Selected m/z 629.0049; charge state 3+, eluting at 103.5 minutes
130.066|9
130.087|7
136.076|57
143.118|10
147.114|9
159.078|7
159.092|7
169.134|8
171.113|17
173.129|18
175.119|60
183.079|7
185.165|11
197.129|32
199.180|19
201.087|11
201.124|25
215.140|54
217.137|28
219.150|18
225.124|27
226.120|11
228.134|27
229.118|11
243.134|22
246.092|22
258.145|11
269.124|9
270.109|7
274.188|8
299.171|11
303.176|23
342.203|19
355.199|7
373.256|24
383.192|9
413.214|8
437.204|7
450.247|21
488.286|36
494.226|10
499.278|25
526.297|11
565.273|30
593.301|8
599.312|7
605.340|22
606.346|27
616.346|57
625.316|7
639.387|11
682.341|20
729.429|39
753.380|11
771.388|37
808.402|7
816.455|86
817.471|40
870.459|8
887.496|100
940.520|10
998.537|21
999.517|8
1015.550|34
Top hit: ELETGLGAVQASLQDVVR [0.99]
Modifications: none
Molecular formula: C80H137N23O29
Error: -1.3 ppm
Explained intensity: 58%
Bonds covered: 11 of 17
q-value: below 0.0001
Protein's organism: Paracoccus denitrificans
Precursor neutral mass: 1883.993 Da
What each peak is:
ion	m/z
y1	175.12
y2	274.19
y3	373.26
y4	488.29
y5	616.35
y6	729.43
y7	816.46
y8	887.50
y9	1015.55
b2	243.13
b8	771.39
b9	870.46
y5-NH3	599.31
y9-NH3	998.54
y9-H2O++	499.28
b2-H2O	225.12
b6-H2O	625.32
b7-H2O	682.34
b8-H2O	753.38
a2	215.14
internal-GL-CO	143.12
internal-TG	159.08
internal-GL	171.11
internal-SL-CO	173.13
internal-SL	201.12
internal-VQ	228.13
internal-AVQ	299.17

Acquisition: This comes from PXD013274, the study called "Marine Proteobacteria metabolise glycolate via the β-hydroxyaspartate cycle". The sample was sourced from Paracoccus denitrificans PD1222. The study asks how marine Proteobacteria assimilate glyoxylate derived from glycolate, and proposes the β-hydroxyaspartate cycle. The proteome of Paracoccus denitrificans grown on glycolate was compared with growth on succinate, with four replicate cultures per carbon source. enzyme=trypsin. The peptides were measured on Q Exactive.